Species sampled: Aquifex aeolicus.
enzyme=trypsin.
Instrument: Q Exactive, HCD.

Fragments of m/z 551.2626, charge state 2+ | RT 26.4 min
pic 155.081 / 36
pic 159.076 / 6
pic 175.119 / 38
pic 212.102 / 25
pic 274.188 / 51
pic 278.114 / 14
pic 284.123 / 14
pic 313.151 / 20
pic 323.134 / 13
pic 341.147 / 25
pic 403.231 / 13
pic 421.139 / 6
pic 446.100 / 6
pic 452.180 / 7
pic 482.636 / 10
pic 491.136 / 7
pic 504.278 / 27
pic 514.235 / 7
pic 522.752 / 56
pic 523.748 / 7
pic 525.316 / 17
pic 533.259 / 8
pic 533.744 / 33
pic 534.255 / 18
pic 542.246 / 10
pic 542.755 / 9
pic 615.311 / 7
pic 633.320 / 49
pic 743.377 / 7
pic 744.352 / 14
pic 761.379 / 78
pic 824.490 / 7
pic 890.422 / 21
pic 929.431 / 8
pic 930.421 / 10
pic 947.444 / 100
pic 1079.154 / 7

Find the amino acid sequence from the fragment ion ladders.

The precursor has m/z 551.2626 and charge 2+, which gives a neutral mass of 1100.511 Da.

y ladder as read from the C-terminus, with water plus a proton (19.018) as the base:
y1 175.119: +156.101 = R
y2 274.188: +99.069 = V
y3 403.231: +129.043 = E
y4 504.278: +101.047 = T
y5 633.320: +129.042 = E
y6 761.379: +128.059 = Q
y7 890.422: +129.043 = E
y8 947.444: +57.022 = G
Step from the last y ion to MH+: 154.07 = perhaps G + P (order unknown)

b-ion series, N-terminus onward, starting at 1.007 (a proton):
b2 155.081: +154.074 = perhaps G + P (order unknown)
b3 212.102: +57.021 = G
b4 341.147: +129.045 = E

That gives <gap 154.074>GEQETEVR; these steps do not settle the rest.

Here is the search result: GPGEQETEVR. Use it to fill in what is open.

154.074 = GP (calculated 154.074)
Whole peptide: calculated 1100.510 Da, measured 1100.511.

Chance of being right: 99%
Matched peaks: 175.119 = y1, 274.188 = y2, 403.231 = y3, 504.278 = y4, 633.320 = y5, 761.379 = y6, 890.422 = y7, 947.444 = y8, 522.752 = y9^2, 155.081 = b2, 212.102 = b3, 341.147 = b4, 615.311 = y5-H2O, 744.352 = y6-NH3, 929.431 = y8-H2O, 930.421 = y8-NH3, 514.235 = y9-NH3^2, 323.134 = b4-H2O, 452.180 = b5-NH3, 313.151 = a4, 542.755 = prec-NH3^2, 284.123 = int. PGE